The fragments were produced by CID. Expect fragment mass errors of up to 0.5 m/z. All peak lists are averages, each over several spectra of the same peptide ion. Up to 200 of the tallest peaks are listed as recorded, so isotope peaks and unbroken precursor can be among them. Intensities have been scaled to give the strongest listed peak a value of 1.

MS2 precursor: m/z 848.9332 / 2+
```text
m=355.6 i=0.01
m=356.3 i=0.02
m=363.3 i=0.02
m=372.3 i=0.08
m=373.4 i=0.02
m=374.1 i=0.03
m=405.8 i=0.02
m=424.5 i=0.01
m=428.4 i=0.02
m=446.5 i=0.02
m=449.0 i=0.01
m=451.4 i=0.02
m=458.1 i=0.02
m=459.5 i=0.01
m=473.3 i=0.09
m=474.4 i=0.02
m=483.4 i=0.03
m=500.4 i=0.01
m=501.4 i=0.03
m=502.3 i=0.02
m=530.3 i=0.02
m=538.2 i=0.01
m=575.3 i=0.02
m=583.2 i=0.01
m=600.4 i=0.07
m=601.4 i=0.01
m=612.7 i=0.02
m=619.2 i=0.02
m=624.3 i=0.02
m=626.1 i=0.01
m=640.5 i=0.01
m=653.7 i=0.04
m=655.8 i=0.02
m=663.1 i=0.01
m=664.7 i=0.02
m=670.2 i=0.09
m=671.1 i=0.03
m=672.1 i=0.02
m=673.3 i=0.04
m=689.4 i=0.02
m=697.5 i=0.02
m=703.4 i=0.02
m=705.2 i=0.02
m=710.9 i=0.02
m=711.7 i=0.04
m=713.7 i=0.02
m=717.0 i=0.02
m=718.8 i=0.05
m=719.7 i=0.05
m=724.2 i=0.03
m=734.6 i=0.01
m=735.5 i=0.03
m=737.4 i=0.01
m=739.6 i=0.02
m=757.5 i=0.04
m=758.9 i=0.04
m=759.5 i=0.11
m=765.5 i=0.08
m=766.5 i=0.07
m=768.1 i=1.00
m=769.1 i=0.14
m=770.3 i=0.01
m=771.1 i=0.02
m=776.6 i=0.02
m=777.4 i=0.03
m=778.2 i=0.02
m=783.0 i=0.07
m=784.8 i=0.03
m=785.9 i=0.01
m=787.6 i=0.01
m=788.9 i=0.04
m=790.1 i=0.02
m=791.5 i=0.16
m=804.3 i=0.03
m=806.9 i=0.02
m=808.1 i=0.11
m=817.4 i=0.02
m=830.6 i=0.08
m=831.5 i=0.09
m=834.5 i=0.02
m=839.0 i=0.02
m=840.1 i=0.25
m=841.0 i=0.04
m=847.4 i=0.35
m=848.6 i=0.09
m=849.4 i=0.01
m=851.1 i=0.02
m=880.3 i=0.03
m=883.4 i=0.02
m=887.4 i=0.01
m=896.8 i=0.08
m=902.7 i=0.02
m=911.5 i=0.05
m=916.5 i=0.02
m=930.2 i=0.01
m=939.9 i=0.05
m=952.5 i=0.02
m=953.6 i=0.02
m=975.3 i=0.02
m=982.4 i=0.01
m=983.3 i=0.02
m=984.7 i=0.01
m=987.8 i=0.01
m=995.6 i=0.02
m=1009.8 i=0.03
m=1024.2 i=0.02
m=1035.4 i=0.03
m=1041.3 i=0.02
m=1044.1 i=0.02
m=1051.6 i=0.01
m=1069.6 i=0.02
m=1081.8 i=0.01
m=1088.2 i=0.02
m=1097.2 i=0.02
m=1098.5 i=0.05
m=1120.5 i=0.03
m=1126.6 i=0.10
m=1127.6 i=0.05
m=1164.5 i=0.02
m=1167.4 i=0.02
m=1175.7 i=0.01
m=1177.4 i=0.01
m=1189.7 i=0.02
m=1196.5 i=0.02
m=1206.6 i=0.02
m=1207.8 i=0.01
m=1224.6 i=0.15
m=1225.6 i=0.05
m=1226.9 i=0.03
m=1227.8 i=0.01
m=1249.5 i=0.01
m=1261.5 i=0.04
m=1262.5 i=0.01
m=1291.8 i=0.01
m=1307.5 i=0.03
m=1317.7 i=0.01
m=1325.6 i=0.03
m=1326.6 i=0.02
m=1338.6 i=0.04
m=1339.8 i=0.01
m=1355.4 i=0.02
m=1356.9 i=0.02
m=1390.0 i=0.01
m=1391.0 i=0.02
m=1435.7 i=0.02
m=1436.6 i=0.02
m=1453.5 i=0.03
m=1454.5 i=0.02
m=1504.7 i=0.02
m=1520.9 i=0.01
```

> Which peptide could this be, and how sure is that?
{"IM(ox)LVGSAES(ph)LVEKPK": 0.98}

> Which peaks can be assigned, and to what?
372.3 y3
373.4 y3 M+1
473.3 b4
474.4 b4 M+1
501.4 y4
600.4 y5
601.4 y5 M+1
670.2 y13-H3PO4 2+ or b7-H2O
840.1 p-H2O 2+
911.5 y8-H3PO4
1098.5 b11-H3PO4
1126.6 y11-H3PO4
1127.6 y11-H3PO4 M+1
1196.5 b11
1224.6 y11
1307.5 b12-H2O
1325.6 b12
1326.6 b12 M+1

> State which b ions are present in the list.
b4, b11 and b12.

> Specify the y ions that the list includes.
y3, y4, y5 and y11.

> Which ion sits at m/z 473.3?
That's b4 at m/z 473.3, in other words the first 4 residues (IMLV), charge 1+.